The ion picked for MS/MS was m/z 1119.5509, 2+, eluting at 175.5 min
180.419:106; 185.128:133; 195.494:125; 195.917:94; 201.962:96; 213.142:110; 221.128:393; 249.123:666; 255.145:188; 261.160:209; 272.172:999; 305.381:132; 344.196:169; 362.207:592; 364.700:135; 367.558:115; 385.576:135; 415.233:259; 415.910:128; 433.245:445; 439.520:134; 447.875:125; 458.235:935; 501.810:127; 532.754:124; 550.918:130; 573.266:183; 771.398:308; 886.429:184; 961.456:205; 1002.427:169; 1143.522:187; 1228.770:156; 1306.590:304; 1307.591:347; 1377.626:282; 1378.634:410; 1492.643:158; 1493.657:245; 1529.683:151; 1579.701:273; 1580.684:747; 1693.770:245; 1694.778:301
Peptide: TFLALLSDAYQEDVVDGEPR, 0.99
Modified residues: none; Molecular formula: C99H152N24O35; Monoisotopic mass: 2237.0852 Da; Precursor error: +0.9 ppm; Bond coverage: 12 of 19; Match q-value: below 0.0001; Protein: Glycine--tRNA ligase (glyQS, Q8KAB1); Residues whose order the peaks leave open: T1-F2, L5-S7, Q11-E12, G17-E18, P19-R20
What each peak is:
  272.172 y2
  458.235 y4
  573.266 y5
  771.398 y7
  886.429 y8
  1143.522 y10
  1306.590 y11
  1377.626 y12
  1492.643 y13
  249.123 b2
  362.207 b3
  433.245 b4
  255.145 y2-NH3
  344.196 b3-H2O
  415.233 b4-H2O
  221.128 a2
  185.128 internal-LA
  261.160 internal-FL
  1307.591 y11 isotope
  1378.634 y12 isotope
  1493.657 y13 isotope

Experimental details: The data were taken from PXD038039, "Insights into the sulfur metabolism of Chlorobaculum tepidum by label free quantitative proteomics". This sample is of Chlorobaculum tepidum TLS origin. The sample: material: whole cell lysate; time: 40 hours post incubation. Peptides were generated by digestion with trypsin. The data were collected using HCD fragmentation.